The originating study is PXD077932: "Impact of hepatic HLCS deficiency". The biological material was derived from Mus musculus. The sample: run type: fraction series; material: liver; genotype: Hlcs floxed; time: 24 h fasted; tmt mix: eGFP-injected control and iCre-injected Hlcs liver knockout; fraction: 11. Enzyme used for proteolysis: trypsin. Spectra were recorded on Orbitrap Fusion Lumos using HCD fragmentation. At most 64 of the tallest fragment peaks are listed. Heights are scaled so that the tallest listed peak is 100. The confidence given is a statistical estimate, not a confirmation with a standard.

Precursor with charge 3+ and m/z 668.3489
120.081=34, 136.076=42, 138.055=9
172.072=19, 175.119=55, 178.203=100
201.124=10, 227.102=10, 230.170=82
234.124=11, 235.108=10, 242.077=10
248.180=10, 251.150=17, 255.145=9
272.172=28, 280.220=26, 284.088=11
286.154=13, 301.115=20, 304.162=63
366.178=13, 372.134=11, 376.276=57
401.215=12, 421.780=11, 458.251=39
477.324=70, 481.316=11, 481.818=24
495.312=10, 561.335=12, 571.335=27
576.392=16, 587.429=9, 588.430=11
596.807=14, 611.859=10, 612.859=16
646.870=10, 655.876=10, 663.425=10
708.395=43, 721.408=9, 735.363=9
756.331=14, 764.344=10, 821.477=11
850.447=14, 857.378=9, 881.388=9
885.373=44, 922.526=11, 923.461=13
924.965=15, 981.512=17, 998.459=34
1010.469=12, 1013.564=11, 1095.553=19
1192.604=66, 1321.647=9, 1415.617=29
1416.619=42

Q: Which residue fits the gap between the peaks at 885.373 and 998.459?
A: The match is leucine or isoleucine (L/I): gap 113.086, residue mass 113.084.

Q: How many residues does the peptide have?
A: The peptide has 15 residues.

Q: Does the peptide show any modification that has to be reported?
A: Yes, namely a TMT 6/10/11-plex tag on K15.

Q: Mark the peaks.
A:
ion	m/z
immonium F	120.081
intact tag	230.170
b2	251.150
b3	366.178
y1	376.276
y2	477.324
y3	576.392
y4	663.425
b6	756.331
a7	857.378
b7	885.373
b8	998.459

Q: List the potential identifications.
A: LHDFQDEIVENSVTK[TMT6plex]
Probability: 0.99

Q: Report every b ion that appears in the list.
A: b2, b3, b6, b7 and b8.

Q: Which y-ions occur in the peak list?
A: y1, y2, y3 and y4.

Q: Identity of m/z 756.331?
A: What appears at m/z 756.331 is b6, namely the first 6 residues (LHDFQD), charge 1+.